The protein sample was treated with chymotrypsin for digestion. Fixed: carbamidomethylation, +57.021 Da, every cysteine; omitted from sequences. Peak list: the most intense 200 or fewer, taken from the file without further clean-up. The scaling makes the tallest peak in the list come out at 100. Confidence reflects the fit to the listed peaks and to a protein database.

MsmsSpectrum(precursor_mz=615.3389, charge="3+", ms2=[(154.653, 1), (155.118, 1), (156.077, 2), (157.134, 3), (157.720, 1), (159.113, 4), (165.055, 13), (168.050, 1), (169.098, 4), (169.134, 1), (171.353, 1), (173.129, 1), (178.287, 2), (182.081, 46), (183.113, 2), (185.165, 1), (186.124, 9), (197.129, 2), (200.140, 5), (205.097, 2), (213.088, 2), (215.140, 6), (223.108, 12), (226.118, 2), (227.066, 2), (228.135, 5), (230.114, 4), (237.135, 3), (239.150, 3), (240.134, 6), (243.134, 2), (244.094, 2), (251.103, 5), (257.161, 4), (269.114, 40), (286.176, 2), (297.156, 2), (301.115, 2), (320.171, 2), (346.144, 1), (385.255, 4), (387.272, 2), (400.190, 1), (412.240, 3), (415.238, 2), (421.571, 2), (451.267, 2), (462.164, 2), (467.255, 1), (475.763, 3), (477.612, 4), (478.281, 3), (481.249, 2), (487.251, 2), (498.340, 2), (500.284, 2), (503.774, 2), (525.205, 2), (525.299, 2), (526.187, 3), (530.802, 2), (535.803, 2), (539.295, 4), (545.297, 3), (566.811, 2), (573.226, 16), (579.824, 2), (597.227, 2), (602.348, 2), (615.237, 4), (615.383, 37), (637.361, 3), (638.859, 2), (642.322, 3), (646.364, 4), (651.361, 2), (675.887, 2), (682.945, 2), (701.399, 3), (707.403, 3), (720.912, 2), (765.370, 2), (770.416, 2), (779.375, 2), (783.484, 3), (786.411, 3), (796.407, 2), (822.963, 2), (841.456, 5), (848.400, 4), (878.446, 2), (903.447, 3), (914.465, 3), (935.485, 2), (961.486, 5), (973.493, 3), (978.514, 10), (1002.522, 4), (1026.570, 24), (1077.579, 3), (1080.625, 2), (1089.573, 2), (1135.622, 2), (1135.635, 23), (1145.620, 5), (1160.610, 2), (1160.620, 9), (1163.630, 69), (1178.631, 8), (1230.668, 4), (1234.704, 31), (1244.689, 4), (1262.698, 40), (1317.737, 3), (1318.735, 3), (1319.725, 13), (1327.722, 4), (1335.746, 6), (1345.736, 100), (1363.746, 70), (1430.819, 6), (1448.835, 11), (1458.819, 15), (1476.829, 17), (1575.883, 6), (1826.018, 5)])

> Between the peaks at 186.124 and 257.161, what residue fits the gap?
Spacing 71.037 -> alanine (A), residue mass 71.037.

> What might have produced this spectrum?
GKAKIERAGDHVTIVSY
Assignment confidence: 99%

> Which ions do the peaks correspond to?
- 182.081: y1
- 269.114: y2
- 186.124: b2
- 257.161: b3
- 385.255: b4
- 498.340: b5
- 783.484: b7
- 1026.570: b10
- 1163.630: b11
- 1262.698: b12
- 1363.746: b13
- 1476.829: b14
- 251.103: y2-18
- 169.098: b2-17
- 239.150: b3-18
- 240.134: b3-17
- 1145.620: b11-18
- 1244.689: b12-18
- 1345.736: b13-18
- 1458.819: b14-18
- 822.963: b16-18^2
- 1135.635: a11
- 1234.704: a12
- 1335.746: a13
- 1448.835: a14
- 197.129: internal TI-18
- 200.140: internal KA
- 215.140: internal TI
- 237.135: internal HV
- 243.134: internal IE
- 244.094: internal AGD
- 451.267: internal HVTI

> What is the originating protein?
Pyruvate dehydrogenase E1 component subunit beta, mitochondrial (pdhb-1, O44451), residues 218 to 234.

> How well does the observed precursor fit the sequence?
Theoretical m/z 615.3390; mass error -0.2 ppm.

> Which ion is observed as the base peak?
The peak at m/z 1345.736 belongs to b13-18, i.e. the first 13 residues (GKAKIERAGDHVT), charge 1+ after loss of water.

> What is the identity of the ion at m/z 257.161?
At m/z 257.161: b3, corresponding to the first 3 residues (GKA), charge 1+.